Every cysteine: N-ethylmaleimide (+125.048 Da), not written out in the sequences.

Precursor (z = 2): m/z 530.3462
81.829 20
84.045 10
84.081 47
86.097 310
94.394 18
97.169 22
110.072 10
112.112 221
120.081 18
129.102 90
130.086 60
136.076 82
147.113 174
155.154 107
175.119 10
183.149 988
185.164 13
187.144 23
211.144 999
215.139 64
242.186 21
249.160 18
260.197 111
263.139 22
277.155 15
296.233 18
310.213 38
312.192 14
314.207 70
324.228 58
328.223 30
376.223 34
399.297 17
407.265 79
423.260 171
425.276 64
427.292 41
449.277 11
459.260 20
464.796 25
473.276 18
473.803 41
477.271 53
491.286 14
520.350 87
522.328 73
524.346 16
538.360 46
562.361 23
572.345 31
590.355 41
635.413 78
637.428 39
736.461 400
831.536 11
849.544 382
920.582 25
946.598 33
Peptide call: [Delta:H(2)C(2)]-LAITLVYLK
Confidence: 75%
Close rivals: nothing close
Observed mass: 1058.678 Da
Peak annotations: immonium K-NH3 84.081; immonium L/I 86.097; a1 112.112; y1-H2O 129.102; y1-NH3 130.086; immonium Y 136.076; y1 147.113; a2 183.149; internal IT-CO 187.144; b2 211.144; internal IT 215.139; y2-H2O 242.186; internal YL-CO 249.160; y2 260.197; internal VY 263.139; internal YL 277.155; a3 296.233; internal ITL-H2O 310.213; internal TLV 314.207; b3 324.228; internal ITL 328.223; internal LVY 376.223; b4-H2O 407.265; y3 423.260; b4 425.276; internal ITLV 427.292; internal TLVY 477.271; b5-H2O 520.350; y4 522.328; b5 538.360; y5 635.413; b6 637.428; y6 736.461; y7-H2O 831.536; y7 849.544; y8 920.582

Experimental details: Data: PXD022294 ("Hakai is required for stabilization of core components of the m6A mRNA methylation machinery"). The origin of the sample is Drosophila melanogaster. Experimental condition: strain: S2R+; material: cells; genotype: control knockdown (lacZ dsRNA). Protease: trypsin. Spectra were acquired by HCD fragmentation; the instrument was Q Exactive Plus.